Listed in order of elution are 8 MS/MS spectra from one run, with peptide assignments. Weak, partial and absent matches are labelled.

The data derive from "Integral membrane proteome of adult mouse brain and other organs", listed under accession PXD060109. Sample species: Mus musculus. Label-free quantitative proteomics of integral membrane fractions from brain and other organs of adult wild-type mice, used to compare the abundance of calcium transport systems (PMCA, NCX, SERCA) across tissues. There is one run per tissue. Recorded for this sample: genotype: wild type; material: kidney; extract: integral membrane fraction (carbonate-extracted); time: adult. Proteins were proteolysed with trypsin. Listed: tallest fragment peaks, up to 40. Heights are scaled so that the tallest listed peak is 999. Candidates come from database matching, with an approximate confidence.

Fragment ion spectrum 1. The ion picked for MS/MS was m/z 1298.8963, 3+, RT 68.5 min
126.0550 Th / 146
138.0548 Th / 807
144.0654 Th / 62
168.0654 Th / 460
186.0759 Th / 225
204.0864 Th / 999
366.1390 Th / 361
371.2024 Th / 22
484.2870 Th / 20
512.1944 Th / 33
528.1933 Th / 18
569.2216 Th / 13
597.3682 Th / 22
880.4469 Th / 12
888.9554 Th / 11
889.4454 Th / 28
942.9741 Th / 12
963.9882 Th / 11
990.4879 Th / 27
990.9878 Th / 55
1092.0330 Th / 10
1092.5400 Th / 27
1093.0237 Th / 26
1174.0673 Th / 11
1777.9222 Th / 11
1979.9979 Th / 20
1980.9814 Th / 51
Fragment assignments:
mz,ion
138.0548,HexNAc fragment oxonium
144.0654,HexNAc fragment oxonium
168.0654,HexNAc-2H2O oxonium
186.0759,HexNAc-H2O oxonium
204.0864,HexNAc oxonium
366.1390,HexHexNAc oxonium
371.2024,y_3
484.2870,y_4
512.1944,HexHexNAcFuc oxonium
528.1933,Hex2HexNAc oxonium
597.3682,y_5
888.9554,Y0++
990.4879,Y1++
990.9878,Y1++ M+1
1092.0330,Y2++
1979.9979,Y1
ID: FTC[Carbamidomethyl]NQTTDVIIIHSK plus an N-glycan near 2118 Da; its composition is open
Certainty: 90%
Lower-ranked matches: none found

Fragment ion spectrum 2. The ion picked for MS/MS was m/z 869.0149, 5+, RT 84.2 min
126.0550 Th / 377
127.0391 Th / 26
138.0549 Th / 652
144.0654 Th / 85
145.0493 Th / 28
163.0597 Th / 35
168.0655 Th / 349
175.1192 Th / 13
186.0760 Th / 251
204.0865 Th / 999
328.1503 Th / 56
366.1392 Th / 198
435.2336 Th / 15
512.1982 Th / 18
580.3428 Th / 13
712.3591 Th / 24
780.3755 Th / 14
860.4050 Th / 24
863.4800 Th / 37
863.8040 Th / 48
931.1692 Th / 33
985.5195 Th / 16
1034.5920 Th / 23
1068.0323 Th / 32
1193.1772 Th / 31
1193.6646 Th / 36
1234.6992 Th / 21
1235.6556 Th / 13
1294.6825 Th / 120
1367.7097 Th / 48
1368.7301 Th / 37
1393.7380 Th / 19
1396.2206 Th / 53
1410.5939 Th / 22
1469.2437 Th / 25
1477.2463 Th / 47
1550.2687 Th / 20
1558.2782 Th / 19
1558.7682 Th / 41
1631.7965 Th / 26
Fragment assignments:
mz,ion
138.0549,HexNAc fragment oxonium
144.0654,HexNAc fragment oxonium
168.0655,HexNAc-2H2O oxonium
175.1192,y_1
186.0760,HexNAc-H2O oxonium
204.0865,HexNAc oxonium
366.1392,HexHexNAc oxonium
435.2336,y_3
512.1982,HexHexNAcFuc oxonium
863.4800,Y1+++
931.1692,Y2+++
1034.5920,y_8
1193.1772,Y0++
1294.6825,Y1++
1367.7097,Y1+Fuc++
1393.7380,y_11
1396.2206,Y2++
1469.2437,Y2+Fuc++
1477.2463,Y3++
1558.2782,Y4++
1558.7682,Y4++ M+1
ID: VVLVNTTHKPFDIHVLHPYR with an N-glycan of about 1956 Da, composition not settled
Certainty: 90%
Lower-ranked matches: none found

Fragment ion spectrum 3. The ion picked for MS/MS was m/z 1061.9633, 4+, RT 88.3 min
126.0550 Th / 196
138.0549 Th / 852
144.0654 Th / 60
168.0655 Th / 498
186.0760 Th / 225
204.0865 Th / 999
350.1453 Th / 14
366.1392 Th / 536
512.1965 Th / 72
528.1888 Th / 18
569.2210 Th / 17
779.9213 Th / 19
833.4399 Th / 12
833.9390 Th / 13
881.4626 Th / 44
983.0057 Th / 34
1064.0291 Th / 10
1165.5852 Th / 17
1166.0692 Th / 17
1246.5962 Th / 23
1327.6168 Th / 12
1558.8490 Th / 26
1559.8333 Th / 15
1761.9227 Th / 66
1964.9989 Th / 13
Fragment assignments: none made
ID: no confident match

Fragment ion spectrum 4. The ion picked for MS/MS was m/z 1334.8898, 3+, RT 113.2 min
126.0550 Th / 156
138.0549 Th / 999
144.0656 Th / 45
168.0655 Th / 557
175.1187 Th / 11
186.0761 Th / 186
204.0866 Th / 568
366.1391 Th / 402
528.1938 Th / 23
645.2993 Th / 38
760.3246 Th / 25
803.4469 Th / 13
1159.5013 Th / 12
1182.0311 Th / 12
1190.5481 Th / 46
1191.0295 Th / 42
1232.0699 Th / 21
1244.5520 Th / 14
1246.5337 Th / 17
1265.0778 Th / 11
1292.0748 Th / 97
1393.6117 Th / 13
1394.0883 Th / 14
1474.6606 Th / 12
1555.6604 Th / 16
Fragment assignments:
mz,ion
138.0549,HexNAc fragment oxonium
144.0656,HexNAc fragment oxonium
168.0655,HexNAc-2H2O oxonium
175.1187,y_1
186.0761,HexNAc-H2O oxonium
204.0866,HexNAc oxonium
366.1391,HexHexNAc oxonium
528.1938,Hex2HexNAc oxonium
645.2993,y_5
760.3246,y_6
803.4469,b_6
1159.5013,y_10
1246.5337,y_11
1292.0748,Y1++
1393.6117,Y2++
1555.6604,Y4++
ID: FKLDWLGN[Glycan:HexNAc4Hex5]C[Carbamidomethyl]SGLNDDSYGYR
Certainty: 90%
Lower-ranked matches: none found
Molecular formula: C167H252N32O79S; Monoisotopic mass: 4001.6406 Da

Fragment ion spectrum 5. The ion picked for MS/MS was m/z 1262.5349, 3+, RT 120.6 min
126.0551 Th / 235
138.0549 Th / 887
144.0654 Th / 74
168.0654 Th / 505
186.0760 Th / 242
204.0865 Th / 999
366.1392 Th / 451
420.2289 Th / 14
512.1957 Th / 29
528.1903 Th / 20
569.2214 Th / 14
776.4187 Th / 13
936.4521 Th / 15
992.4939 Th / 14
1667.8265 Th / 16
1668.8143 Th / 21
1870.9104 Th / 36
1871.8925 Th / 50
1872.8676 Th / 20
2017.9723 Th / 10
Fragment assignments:
mz,ion
138.0549,HexNAc fragment oxonium
144.0654,HexNAc fragment oxonium
168.0654,HexNAc-2H2O oxonium
186.0760,HexNAc-H2O oxonium
204.0865,HexNAc oxonium
366.1392,HexHexNAc oxonium
420.2289,y_3
512.1957,HexHexNAcFuc oxonium
528.1903,Hex2HexNAc oxonium
776.4187,y_6
992.4939,y_8
1667.8265,Y0
1870.9104,Y1
ID: FSLVNDSEGWLC[Carbamidomethyl]IK carrying about 2118 Da of N-glycan of unsettled composition
Certainty: 90%
Lower-ranked matches: none found

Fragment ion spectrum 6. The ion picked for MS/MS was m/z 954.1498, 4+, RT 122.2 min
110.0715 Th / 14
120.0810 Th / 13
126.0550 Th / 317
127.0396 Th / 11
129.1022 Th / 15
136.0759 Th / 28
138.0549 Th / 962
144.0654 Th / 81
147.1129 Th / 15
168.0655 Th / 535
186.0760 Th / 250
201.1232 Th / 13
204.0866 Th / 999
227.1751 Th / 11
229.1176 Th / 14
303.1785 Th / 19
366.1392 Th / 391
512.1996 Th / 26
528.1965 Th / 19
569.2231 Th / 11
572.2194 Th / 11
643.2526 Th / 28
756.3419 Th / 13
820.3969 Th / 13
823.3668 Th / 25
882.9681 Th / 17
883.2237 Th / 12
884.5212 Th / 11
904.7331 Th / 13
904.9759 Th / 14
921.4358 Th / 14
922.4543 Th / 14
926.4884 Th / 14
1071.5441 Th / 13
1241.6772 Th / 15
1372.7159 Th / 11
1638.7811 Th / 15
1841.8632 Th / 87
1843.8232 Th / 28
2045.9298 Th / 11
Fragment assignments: none made
ID: not identified

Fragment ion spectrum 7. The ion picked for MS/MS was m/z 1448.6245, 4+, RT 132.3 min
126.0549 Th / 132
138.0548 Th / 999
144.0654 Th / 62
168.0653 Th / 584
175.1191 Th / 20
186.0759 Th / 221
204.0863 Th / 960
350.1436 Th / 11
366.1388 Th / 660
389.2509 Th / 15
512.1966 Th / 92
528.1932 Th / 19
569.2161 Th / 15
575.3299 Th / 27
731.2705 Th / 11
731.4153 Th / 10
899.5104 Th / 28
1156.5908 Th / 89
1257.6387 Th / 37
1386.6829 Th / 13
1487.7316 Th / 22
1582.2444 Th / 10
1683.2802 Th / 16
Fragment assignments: none made
ID: none found

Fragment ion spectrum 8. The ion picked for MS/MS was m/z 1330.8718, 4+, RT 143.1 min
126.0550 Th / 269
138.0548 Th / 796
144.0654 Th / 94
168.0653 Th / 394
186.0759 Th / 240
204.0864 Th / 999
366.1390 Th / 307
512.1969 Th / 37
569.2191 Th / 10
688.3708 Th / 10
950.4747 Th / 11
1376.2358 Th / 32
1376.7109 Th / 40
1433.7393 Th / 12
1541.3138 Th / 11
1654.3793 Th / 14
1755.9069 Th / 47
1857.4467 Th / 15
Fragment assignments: none made
ID: unassigned